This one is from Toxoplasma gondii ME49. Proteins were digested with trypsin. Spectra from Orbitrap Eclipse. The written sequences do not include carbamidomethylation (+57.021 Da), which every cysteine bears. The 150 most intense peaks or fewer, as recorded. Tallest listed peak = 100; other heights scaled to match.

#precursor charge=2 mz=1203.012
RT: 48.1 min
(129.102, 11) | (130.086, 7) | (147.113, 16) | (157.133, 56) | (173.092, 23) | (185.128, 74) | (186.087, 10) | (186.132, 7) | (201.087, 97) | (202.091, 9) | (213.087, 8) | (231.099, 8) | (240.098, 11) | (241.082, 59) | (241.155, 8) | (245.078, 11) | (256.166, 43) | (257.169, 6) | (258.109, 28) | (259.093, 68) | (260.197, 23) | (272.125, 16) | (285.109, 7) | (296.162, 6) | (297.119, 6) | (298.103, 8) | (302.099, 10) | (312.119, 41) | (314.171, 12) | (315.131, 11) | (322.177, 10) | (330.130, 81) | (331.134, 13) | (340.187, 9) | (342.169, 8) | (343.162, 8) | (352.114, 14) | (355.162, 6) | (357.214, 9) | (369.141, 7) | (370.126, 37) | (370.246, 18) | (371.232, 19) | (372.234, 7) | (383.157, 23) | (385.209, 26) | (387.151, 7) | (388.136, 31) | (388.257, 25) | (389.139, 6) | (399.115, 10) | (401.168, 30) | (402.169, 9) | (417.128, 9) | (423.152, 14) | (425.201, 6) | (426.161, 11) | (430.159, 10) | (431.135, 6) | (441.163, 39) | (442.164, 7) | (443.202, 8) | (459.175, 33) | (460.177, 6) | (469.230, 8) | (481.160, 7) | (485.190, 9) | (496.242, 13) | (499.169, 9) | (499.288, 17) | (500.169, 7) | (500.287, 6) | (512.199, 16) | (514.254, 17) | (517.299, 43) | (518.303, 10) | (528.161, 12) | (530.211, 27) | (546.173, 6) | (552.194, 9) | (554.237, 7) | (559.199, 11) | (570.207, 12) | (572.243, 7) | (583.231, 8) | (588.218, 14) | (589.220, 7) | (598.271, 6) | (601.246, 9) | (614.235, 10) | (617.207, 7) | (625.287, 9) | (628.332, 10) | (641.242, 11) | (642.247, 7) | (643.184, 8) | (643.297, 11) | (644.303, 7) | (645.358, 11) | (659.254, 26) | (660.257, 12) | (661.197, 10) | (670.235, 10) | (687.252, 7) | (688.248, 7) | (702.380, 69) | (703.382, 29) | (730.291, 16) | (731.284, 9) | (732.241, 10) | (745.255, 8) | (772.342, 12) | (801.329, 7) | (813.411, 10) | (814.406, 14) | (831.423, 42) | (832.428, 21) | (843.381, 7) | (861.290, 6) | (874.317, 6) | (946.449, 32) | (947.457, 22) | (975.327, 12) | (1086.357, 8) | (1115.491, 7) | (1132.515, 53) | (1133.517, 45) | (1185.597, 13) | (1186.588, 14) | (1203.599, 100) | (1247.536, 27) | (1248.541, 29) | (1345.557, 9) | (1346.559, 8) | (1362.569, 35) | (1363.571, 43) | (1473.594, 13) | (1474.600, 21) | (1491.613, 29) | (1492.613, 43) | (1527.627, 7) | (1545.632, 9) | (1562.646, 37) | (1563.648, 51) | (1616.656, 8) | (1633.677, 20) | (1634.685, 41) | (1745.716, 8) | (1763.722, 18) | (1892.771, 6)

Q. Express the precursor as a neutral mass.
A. A neutral mass of 2404.009 Da follows from (m/z − 1.00728) × 2.

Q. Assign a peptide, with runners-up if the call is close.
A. AIAEEEEAAEDDGEDEGQEQIK
Confidence in the match: 99%

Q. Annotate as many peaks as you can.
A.
y1-H2O 129.10
y1-NH3 130.09
y1 147.11
a2 157.13
b2 185.13
b2 13C 186.13
b3 256.17
b3 13C 257.17
y2 260.20
internal EAA 272.13
internal IAE-H2O 296.16
internal EGQ-H2O 297.12
internal DGE 302.10
internal AEE-H2O 312.12
internal IAE 314.17
internal EGQ 315.13
internal AEE 330.13
internal AEE 13C 331.13
a4 357.21
internal EEE-H2O 370.13
y3-H2O 370.25
y3-NH3 371.23
y3-NH3 13C 372.23
b4 385.21
internal AAED 387.15
internal EEE 388.14
y3 388.26
internal EEE 13C 389.14
internal EEAA 401.17
internal EEAA 13C 402.17
internal EDDG 417.13
internal DEGQ 430.16
internal AEEE 459.18
internal AEEE 13C 460.18
b5-H2O 496.24
y4-H2O 499.29
y4-H2O 13C 500.29
b5 514.25
y4 517.30
y4 13C 518.30
b6-H2O 625.29
y5-NH3 628.33
b6 643.30
b6 13C 644.30
y5 645.36
y6 702.38
y6 13C 703.38
b7 772.34
y7-H2O 813.41
y7 831.42
y7 13C 832.43
b8 843.38
y8 946.45
y8 13C 947.46
y10-NH3 1115.49
y10 1132.52
y10 13C 1133.52
y11 1247.54
y11 13C 1248.54
y12 1362.57
y12 13C 1363.57
y13-H2O 1473.59
y13-NH3 1474.60
y13 1491.61
y13 13C 1492.61
y14-NH3 1545.63
y14 1562.65
y14 13C 1563.65
y15-NH3 1616.66
y15 1633.68
y16-NH3 1745.72

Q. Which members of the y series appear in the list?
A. y1, y2, y3, y4, y5, y6, y7, y8, y10, y11, y12, y13, y14 and y15.

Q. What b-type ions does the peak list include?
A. b2, b3, b4, b5, b6, b7 and b8.

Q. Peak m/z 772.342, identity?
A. It is b7 at m/z 772.342: the first 7 residues (AIAEEEE), charge 1+.

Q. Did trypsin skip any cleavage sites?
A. Count: 0.